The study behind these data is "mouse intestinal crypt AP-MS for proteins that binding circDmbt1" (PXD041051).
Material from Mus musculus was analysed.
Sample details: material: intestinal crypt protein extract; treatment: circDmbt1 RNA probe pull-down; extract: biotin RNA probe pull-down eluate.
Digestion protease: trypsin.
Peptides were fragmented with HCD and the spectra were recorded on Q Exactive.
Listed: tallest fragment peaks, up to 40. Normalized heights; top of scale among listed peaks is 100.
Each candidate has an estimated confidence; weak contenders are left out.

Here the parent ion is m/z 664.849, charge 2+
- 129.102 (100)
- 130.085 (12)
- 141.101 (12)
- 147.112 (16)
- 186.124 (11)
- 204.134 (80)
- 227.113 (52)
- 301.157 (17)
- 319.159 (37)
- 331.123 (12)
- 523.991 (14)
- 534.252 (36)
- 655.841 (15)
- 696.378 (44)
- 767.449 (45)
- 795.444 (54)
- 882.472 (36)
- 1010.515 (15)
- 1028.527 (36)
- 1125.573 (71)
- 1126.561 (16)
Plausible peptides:
#1 [Carbamidomethyl]-SRPLNAVSQDGK 75%
#2 something else 25%
Annotation: y1 at 147.11, y2 at 204.13, y3 at 319.16, y5 at 534.25, y10 at 1028.53, b2 at 301.16, b6 at 696.38, b7 at 795.44, b8 at 882.47, b10 at 1125.57, y1-H2O at 129.10, y1-NH3 at 130.09, y2-H2O at 186.12, y10-H2O at 1010.52, a7 at 767.45, precursor-H2O++ at 655.84, int(SQD) at 331.12